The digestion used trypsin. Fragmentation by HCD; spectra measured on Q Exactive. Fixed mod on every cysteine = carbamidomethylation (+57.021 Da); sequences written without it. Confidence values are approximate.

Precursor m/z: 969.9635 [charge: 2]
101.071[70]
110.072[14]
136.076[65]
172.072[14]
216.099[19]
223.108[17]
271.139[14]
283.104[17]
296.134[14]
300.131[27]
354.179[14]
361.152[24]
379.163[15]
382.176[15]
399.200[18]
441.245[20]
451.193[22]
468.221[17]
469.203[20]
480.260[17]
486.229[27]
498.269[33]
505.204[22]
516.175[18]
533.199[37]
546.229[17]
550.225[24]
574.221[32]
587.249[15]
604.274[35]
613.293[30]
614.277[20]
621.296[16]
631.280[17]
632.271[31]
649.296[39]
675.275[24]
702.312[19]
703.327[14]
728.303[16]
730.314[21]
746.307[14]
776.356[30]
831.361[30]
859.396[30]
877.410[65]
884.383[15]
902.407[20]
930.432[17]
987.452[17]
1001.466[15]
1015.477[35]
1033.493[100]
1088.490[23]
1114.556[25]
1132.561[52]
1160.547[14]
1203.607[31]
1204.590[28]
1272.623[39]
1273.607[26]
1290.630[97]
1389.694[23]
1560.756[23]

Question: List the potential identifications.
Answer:
1. YSQGNVSAVGVTYDGHTAL, 99%

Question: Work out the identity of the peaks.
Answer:
101.071,Q immonium
110.072,H immonium
136.076,Y immonium
172.072,internal GN
216.099,internal SQ
223.108,a2
271.139,internal GNV
296.134,internal GHT
300.131,internal QGN
361.152,b3-H2O
379.163,b3
399.200,internal QGNV
441.245,y4
480.260,y5-H2O
498.269,y5
533.199,b5-NH3
550.225,b5
613.293,y6
621.296,a6
631.280,b6-H2O
632.271,b6-NH3
649.296,b6
776.356,y7
859.396,y8-H2O
877.410,y8
1015.477,y10-H2O
1033.493,y10
1114.556,y11-H2O
1132.561,y11
1203.607,y12
1272.623,y13-H2O
1290.630,y13
1389.694,y14
1560.756,y16

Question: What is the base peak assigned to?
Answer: The identity of the m/z 1033.493 peak is y10: the last 10 residues (GVTYDGHTAL), charge 1+.

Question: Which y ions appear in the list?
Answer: y4, y5, y6, y7, y8, y10, y11, y12, y13, y14 and y16.

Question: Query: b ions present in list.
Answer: b3, b5 and b6.

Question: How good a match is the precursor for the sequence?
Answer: Theory gives m/z 969.9632; the error is then +0.3 ppm.